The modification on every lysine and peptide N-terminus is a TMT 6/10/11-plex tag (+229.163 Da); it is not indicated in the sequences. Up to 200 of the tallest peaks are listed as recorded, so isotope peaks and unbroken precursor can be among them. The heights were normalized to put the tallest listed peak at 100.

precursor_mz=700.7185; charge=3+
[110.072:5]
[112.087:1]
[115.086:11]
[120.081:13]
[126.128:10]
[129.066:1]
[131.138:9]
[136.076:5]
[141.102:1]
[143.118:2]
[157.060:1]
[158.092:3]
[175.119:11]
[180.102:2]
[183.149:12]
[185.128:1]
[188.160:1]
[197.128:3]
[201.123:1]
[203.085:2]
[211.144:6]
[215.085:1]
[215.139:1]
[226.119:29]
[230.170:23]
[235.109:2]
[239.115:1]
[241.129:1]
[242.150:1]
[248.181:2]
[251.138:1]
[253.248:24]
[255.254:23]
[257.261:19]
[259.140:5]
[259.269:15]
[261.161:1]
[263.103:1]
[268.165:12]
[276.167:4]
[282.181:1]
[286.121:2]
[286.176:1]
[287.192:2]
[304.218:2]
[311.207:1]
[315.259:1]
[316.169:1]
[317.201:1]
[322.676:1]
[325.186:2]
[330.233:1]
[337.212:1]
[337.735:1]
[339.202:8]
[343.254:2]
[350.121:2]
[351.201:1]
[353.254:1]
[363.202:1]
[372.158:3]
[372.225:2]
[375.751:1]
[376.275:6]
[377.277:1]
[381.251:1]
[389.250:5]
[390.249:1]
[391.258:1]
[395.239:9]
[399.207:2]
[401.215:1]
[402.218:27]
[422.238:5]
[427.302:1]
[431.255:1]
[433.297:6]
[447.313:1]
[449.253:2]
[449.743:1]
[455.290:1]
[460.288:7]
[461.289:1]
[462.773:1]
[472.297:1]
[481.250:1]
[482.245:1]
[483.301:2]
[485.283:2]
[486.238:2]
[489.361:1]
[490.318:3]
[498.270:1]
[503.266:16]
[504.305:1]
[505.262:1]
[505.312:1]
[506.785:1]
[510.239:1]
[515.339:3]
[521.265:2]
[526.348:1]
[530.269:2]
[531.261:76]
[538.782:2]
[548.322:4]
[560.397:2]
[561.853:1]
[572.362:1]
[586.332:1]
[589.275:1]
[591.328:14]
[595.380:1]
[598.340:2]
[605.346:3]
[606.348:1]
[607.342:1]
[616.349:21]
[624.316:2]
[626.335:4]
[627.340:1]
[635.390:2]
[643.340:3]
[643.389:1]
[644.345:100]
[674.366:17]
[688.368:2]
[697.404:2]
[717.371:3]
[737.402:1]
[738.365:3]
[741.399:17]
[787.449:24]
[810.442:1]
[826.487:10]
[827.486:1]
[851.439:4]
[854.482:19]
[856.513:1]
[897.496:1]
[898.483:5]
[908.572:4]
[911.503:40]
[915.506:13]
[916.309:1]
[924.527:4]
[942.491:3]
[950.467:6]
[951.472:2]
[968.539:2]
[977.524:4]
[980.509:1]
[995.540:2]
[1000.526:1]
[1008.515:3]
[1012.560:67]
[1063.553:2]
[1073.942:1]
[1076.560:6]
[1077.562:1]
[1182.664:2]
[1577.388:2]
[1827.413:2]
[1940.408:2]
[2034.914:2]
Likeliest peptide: GDELPLGIPQLM(+15.99)MALTR - near certain
Monoisotopic mass: 2099.1322 Da
Mass error: +0.7 ppm
Bonds covered: 15 of 16
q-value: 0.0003
Order not shown by the fragments: P9-Q10
Labelled peaks: 112.087 = immonium R-NH3; 126.128 = tag reporter; 131.138 = tag reporter; 158.092 = y1-NH3; 175.119 = y1; 183.149 = internal-LP-CO; 185.128 = internal-AL; 197.128 = internal-LT-H2O; 203.085 = internal-MA; 211.144 = internal-LP; 215.139 = internal-LT; 226.119 = internal-PQ; 230.170 = cleaved tag; 242.150 = internal-QL; 259.140 = y2-NH3; 268.165 = internal-PLG; 276.167 = y2; 286.176 = internal-ALT; 287.192 = b1; 316.169 = internal-MAL; 339.202 = internal-IPQ; 350.121 = internal-M(+15.99)MA; 372.225 = y3-NH3; 381.251 = internal-LPLG; 389.250 = y3; 402.218 = b2; 460.288 = y4; 461.289 = y4 iso1; 481.250 = y8-H2O^2; 486.238 = internal-PQLM(+15.99); 503.266 = a3; 506.785 = y9-CH4SO^2; 530.269 = y9-NH3^2; 531.261 = b3; 538.782 = y9^2; 591.328 = y5; 616.349 = a4; 626.335 = b4-H2O; 627.340 = b4-H2O iso1; 644.345 = b4; 674.366 = y6-CH4SO; 738.365 = y6; 741.399 = b5; 787.449 = y7-CH4SO; 826.487 = a6; 827.486 = a6 iso1; 851.439 = y7; 854.482 = b6; 898.483 = y16-H2O^2; 911.503 = b7; 915.506 = y8-CH4SO; 1012.560 = y9-CH4SO; 1076.560 = y9; 1077.562 = y9 iso1; 1182.664 = y11-CH4SO
Probable co-eluting peptide: LEESFDLINAGTKPLAAYLFTHDNK, 5+, precursor 699.79. Ions: 376.275 = y1; 472.297 = b2; 490.318 = y2; 605.346 = y3; 688.368 = b4; 950.467 = b6; 1063.553 = b7

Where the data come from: Species of origin: Lathyrus oleraceus subsp. oleraceus. Sample details: material: seed protein isolate. Proteolytic enzyme: trypsin. The spectra were recorded on Q Exactive.